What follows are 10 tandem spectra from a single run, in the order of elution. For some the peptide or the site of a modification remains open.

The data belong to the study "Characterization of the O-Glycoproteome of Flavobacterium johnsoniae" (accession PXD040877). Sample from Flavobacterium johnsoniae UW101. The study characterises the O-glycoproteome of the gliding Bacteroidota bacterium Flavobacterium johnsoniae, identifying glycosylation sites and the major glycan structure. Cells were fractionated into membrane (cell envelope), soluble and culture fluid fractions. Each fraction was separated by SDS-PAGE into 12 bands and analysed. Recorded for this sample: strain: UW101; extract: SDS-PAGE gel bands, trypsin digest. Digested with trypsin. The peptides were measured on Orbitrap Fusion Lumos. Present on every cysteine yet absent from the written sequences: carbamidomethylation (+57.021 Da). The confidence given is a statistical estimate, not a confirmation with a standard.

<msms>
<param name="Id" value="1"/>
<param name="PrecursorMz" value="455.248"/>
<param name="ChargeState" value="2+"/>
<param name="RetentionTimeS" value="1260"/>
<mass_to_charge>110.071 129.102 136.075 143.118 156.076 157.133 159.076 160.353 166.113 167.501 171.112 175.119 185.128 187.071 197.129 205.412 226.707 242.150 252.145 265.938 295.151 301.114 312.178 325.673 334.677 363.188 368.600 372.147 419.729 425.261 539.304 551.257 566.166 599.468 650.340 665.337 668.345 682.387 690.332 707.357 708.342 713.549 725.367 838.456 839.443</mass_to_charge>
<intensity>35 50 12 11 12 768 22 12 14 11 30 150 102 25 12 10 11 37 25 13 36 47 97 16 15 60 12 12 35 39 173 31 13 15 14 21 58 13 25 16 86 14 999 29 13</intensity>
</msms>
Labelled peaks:
  725.37 y6
  157.13 a2
  539.30 y4
  175.12 y1
  185.13 b2
  312.18 y2
  708.34 y6-NH3
  363.19 y6++
  668.35 y5
  301.11 int(GEN)
  425.26 y3
  242.15 b3
  295.15 y2-NH3
  419.73 y7++
  110.07 imm. H
  171.11 int(IG)
  838.46 y7
  187.07 int(GE)
  159.08 int(GE-CO)
  707.36 y6-H2O
  325.67 y5-H2O++
  334.68 y5++
  650.34 y5-H2O
  143.12 int(IG-CO)
Candidates, best first:
* AIGENIHR (99%)
Calculated mass: 908.4828 Da
Cleavages seen: 7 of 7
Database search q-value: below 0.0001
From protein: DUF3467 domain-containing protein (Fjoh_1945, A5FIJ5)

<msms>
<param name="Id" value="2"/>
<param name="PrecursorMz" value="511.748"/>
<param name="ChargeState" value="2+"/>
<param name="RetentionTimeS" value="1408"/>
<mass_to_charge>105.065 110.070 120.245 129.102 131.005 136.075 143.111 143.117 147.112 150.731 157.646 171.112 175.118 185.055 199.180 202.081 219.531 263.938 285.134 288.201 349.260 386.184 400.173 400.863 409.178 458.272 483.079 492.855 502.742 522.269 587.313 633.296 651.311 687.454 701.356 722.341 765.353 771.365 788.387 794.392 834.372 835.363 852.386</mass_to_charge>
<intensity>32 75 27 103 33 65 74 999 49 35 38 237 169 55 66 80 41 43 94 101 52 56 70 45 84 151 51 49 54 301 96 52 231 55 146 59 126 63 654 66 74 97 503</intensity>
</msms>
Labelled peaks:
  143.12 a2
  788.39 y7-CH4SO
  852.39 y7
  522.27 y4
  171.11 b2
  651.31 y5
  175.12 y1
  458.27 y4-CH4SO
  701.36 y6-CH4SO
  765.35 y6
  288.20 y2
  835.36 y7-NH3
  587.31 y5-CH4SO
  202.08 int(SN)
  834.37 y7-H2O
  502.74 parent-H2O++
  633.30 y5-H2O
Candidates, best first:
* GISNESM[Oxidation]LR (99%)
Calculated mass: 1021.4862 Da
Cleavages seen: 6 of 8
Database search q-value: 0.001
From protein: Alpha-2-macroglobulin domain protein (Fjoh_1529, A5FJR3)

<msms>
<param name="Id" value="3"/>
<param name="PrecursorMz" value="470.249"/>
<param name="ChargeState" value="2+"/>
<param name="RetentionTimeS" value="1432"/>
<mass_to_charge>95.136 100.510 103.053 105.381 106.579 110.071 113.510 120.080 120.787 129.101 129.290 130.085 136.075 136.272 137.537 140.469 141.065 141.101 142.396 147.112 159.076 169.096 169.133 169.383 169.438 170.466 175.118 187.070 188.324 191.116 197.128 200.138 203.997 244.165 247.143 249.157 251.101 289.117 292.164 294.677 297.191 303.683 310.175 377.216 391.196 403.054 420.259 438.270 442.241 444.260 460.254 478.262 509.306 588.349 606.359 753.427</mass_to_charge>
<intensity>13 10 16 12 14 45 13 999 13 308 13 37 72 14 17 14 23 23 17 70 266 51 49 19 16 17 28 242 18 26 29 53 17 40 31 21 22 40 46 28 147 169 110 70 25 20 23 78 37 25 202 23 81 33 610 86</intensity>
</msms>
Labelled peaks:
  120.08 imm. F
  606.36 y5
  129.10 y1-H2O
  159.08 a2
  187.07 b2
  460.25 int(PAKY)
  303.68 y5++
  297.19 int(PAK)
  310.18 y2
  753.43 y6
  509.31 y4
  438.27 y3
  136.08 imm. Y
  377.22 y6++
  147.11 y1
  200.14 int(AK)
  169.10 int(PA)
  292.16 y2-H2O
  130.09 y1-NH3
  444.26 int(FPAK)
  420.26 y3-H2O
  141.10 int(PA-CO)
Candidates, best first:
* DAFPAKYK (99%)
Calculated mass: 938.4862 Da
Cleavages seen: 6 of 7
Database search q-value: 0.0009
From protein: Glucose/sorbosone dehydrogenase-like protein (Fjoh_0422, A5FMV9)

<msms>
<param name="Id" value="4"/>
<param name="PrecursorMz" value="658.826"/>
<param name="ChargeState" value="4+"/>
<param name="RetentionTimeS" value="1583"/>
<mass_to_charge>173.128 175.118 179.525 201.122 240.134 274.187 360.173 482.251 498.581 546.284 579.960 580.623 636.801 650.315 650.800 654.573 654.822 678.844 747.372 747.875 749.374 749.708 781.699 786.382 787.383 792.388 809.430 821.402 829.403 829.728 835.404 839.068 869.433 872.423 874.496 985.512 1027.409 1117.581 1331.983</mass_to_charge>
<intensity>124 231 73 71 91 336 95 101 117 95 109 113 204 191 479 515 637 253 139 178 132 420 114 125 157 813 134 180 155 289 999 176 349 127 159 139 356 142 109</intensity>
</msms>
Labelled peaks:
  835.40 y20+++
  792.39 y19+++
  654.82 parent-NH3++++ isotope
  654.57 parent-NH3++++
  869.43 y13++
  274.19 y2
  678.84 y10++
  175.12 y1
  747.88 y11++ isotope
  747.37 y11++
  809.43 y6
  749.37 y18+++
  498.58 y11+++
  579.96 y13+++
  240.13 b2-H2O
Candidates, best first:
* KEEGGRHTPFHNNYRPQFYVR (90%)
Calculated mass: 2631.2843 Da
Cleavages seen: 9 of 20
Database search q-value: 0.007
From protein: Elongation factor Tu (tuf, A5FIJ9)

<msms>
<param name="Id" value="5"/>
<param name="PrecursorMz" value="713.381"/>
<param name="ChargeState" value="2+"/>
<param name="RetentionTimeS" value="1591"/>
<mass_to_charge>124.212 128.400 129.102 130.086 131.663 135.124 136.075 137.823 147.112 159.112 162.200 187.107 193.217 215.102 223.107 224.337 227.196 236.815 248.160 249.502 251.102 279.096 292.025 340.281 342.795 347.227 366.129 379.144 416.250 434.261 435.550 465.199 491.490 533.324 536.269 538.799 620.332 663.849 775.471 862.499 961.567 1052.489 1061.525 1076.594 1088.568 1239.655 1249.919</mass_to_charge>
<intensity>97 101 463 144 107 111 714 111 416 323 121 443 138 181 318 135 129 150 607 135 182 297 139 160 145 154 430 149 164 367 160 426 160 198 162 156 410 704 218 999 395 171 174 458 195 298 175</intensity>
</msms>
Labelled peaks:
  862.50 y8
  136.08 imm. Y
  663.85 y12++
  248.16 y2
  129.10 y1-H2O
  1076.59 y10
  187.11 b2
  366.13 int(SYD)
  465.20 b4
  147.11 y1
  620.33 y11++
  961.57 y9
  434.26 y4
  159.11 a2
  223.11 int(SY-CO)
  1239.66 y11
  279.10 int(YD)
  775.47 y7
  533.32 y5
  251.10 int(SY)
  215.10 int(DV)
  1061.53 b10-H2O
  416.25 y4-H2O
  538.80 y10++
  347.23 y3
  130.09 y1-NH3
Candidates, best first:
* VSYDVSNKVSVTK (99%)
Calculated mass: 1424.7511 Da
Cleavages seen: 11 of 12
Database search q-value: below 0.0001
From protein: Hypothetical lipoprotein (Fjoh_0117, A5FNS0)

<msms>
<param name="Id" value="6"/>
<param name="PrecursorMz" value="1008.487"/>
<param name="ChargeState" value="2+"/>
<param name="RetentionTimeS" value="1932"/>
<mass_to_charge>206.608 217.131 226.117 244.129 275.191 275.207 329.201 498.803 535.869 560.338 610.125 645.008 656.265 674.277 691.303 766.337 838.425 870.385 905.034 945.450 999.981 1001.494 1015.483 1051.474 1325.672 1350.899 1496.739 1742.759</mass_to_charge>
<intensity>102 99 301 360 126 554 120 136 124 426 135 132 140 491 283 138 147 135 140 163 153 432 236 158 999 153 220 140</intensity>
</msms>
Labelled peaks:
  1325.67 y11
  275.21 y2
  674.28 b6-NH3
  1001.49 y8
  560.34 y5
  244.13 b2
  226.12 b2-H2O
  691.30 b6
  1015.48 b9
  1496.74 y13
  999.98 parent-NH3++
  838.43 y7
  766.34 int(PNIYYD)
Candidates, best first:
* KDEFGNPNIYYDGLDKK (90%)
Calculated mass: 2014.9636 Da
Cleavages seen: 7 of 16
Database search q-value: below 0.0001
From protein: Electron transport protein SCO1/SenC (Fjoh_1663, A5FJC0)

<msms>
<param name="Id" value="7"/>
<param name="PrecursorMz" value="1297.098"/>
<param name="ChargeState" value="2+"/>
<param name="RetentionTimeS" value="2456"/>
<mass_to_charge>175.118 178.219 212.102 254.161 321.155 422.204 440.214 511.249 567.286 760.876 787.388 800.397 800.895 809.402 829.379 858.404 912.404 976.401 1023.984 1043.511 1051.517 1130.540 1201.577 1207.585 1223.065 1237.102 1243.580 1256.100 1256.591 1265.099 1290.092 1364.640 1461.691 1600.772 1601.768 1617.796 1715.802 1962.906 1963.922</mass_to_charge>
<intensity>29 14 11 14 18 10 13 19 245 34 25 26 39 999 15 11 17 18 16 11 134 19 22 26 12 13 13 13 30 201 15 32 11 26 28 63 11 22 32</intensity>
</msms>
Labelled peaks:
  809.40 y14++
  567.29 y5
  1265.10 parent-CH4SO++
  1617.80 y14
  800.90 y14-NH3++
  760.88 y13++
  1963.92 b18-CH4SO isotope
  1364.64 y12
  175.12 y1
  1601.77 y14-NH3 isotope
  1600.77 y14-NH3
  800.40 y14-H2O++
  1201.58 y11
  1962.91 b18-CH4SO
  1130.54 y10
  511.25 b5-H2O
  976.40 b9
  321.16 y2-NH3
  912.40 b9-CH4SO
  829.38 y7
  254.16 int(PR)
  440.21 b4-H2O
  1043.51 y9
  858.40 y15-NH3++
  1715.80 y15-NH3
  422.20 y3-NH3
Candidates, best first:
* DLQTAM[Oxidation]QGDPRYASTIFDAGTYR (90%)
Calculated mass: 2592.1915 Da
Cleavages seen: 9 of 22
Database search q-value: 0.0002
From protein: RagB/SusD domain protein (Fjoh_1561, A5FJL9)

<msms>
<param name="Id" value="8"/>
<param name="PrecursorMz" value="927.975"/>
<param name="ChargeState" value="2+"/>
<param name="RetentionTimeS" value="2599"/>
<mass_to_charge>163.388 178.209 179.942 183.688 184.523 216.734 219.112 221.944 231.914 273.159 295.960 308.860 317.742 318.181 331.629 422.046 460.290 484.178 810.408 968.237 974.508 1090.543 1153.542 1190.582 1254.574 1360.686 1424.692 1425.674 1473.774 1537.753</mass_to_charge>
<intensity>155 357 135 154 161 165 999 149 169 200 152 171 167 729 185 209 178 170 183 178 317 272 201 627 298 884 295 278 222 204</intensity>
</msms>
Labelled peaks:
  219.11 b2
  1360.69 y12-CH4SO
  318.18 b3
  1190.58 y10-CH4SO
  974.51 y8-CH4SO
  1254.57 y10
  1424.69 y12
  1473.77 y13-CH4SO
  1537.75 y13
  1153.54 y9
  810.41 y14-NH3++
Candidates, best first:
* FAVLGLTDSLM[Oxidation]QEMRK (55%)
* FAVLGLTDSLMQEM[Oxidation]RK (30%)
From protein: Short-chain dehydrogenase/reductase SDR (Fjoh_5037, A5F9T3)

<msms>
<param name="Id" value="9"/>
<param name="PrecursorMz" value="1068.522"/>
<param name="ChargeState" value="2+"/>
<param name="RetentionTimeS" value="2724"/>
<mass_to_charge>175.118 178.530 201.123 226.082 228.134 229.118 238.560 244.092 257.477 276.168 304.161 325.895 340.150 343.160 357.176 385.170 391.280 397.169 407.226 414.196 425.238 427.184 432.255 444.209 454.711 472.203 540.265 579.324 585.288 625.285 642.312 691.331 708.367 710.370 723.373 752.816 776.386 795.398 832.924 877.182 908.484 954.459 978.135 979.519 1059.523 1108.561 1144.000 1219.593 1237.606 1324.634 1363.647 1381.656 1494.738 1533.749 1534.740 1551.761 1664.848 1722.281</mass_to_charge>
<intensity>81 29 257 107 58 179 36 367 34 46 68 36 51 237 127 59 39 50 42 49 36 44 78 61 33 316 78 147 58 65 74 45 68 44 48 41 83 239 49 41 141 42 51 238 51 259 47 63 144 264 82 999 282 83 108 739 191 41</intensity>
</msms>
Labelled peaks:
  1381.66 y12
  1551.76 y14
  244.09 int(NE)
  472.20 b4
  1494.74 y13
  1324.63 y11
  1108.56 y9
  201.12 a2
  795.40 y6
  979.52 y8
  343.16 b3
  1664.85 y15
  229.12 b2
  579.32 y4
  1237.61 y10
  908.48 y7
  357.18 int(LNE)
  1534.74 y14-NH3
  226.08 int(NE-H2O)
  1533.75 y14-H2O
  776.39 y14++
  1363.65 y12-H2O
  175.12 y1
  432.26 y3
  642.31 b6
  304.16 y2
  708.37 y5
  625.29 b6-NH3
  1219.59 y10-H2O
  444.21 a4
  585.29 b5
  228.13 int(LN)
  1059.52 parent-H2O++
  832.92 y15++
  414.20 int(NELG)
  276.17 int(FK)
  691.33 y12++
Candidates, best first:
* DLNELGLGSEEALSEFKER (99%)
Calculated mass: 2135.0382 Da
Cleavages seen: 17 of 18
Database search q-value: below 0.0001
From protein: Pyridoxal-dependent decarboxylase (Fjoh_1514, A5FJS8)

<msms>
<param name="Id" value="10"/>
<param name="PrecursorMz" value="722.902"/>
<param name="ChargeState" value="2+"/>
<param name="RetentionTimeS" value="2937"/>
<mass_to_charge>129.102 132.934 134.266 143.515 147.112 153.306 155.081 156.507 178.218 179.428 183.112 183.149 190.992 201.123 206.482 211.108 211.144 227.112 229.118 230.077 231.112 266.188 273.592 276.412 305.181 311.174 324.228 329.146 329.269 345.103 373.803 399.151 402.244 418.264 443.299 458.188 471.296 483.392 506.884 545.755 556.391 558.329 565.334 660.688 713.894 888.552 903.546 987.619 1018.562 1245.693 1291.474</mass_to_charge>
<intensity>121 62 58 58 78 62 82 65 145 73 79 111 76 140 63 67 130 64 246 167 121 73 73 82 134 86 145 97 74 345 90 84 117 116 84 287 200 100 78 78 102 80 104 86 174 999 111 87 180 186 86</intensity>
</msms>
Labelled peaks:
  888.55 y8
  345.10 int(DND)
  458.19 b4
  229.12 b2
  471.30 int(PIIF)
  713.89 parent-H2O++
  324.23 int(PII)
  201.12 a2
  305.18 y3
  129.10 y1-H2O
  418.26 y4
  565.33 y5
  329.15 int(NDV)
  987.62 y9
  147.11 y1
  211.11 b2-H2O
Candidates, best first:
* IDNDVPIIFLSAK (99%)
Calculated mass: 1443.7973 Da
Cleavages seen: 7 of 12
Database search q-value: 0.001
From protein: Two component transcriptional regulator, winged helix family (Fjoh_4970, A5FA01)